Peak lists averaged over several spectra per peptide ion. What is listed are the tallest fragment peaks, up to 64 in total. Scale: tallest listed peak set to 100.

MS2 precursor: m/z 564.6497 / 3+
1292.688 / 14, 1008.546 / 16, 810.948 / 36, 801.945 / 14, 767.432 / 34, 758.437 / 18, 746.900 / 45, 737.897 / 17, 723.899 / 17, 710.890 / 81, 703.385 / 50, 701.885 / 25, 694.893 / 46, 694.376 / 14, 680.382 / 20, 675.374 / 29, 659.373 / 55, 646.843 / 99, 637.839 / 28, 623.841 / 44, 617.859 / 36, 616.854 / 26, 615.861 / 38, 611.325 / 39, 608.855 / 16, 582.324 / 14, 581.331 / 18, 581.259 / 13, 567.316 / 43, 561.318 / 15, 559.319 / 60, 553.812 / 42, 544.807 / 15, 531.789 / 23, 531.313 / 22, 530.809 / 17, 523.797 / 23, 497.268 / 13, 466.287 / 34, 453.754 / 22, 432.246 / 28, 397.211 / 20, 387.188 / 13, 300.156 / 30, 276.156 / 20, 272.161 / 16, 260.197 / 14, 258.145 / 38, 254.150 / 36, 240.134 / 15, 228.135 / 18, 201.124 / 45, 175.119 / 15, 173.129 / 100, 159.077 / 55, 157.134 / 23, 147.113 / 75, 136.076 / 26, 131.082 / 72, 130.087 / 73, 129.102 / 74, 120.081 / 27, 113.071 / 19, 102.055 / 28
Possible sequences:
#1 ASLADIIVLAGVVGVEK + a potassium ion in place of a proton (+37.956 Da) (site open), 99%
Protein: Catalase-peroxidase (katG, P13029) | Taxon: Escherichia coli
Peaks accounted for:
- 710.890: y14++
- 147.113: y1
- 129.102: y1-H2O
- 130.087: y1-NH3
- 131.082: a2
- 159.077: b2
- 258.145: y2-H2O
- 810.948: y16++
- 254.150: b3-H2O
- 767.432: y15++
- 675.374: y13++
- 432.246: y4
- 102.055: imm. E
- 701.885: y14-H2O++
- 531.313: y5
- 276.156: y2
- 228.135: int AGV
- 758.437: y8
- 272.161: b3
- 801.945: y16-H2O++

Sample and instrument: Species sampled: Escherichia coli. Fragmentation by HCD.